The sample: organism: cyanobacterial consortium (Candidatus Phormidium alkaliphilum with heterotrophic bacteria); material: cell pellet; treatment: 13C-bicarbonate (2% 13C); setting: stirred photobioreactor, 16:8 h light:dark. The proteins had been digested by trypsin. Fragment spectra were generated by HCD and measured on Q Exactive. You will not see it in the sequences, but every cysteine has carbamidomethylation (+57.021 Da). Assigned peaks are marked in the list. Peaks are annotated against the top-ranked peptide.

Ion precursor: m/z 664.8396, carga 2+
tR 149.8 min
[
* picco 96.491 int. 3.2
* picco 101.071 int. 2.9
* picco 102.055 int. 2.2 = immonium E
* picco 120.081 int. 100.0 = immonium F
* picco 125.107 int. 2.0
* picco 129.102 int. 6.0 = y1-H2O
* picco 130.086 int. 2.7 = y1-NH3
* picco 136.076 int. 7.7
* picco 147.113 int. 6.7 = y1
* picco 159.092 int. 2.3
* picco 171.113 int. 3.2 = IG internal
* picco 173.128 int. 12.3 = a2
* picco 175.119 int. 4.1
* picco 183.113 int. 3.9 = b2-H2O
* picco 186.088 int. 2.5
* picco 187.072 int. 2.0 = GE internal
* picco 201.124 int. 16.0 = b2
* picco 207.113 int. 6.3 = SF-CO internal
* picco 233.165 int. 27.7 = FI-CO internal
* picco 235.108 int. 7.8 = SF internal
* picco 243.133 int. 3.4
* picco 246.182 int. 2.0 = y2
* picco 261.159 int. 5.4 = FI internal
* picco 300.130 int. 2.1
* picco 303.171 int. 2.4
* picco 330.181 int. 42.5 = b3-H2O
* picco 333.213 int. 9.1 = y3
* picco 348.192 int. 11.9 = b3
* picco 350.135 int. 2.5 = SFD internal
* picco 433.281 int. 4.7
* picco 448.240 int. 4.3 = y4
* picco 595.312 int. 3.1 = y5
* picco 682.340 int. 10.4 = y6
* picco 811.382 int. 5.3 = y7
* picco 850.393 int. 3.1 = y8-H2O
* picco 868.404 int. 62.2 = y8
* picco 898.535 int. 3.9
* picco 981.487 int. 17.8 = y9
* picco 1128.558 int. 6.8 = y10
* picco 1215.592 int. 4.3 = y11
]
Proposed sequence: LSFIGESFDSVK
Certainty: 0.99
Modifications: none | Matched intensity: 90% | Cleavages seen: 11 of 11 | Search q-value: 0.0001 | Neutral mass: 1327.665 Da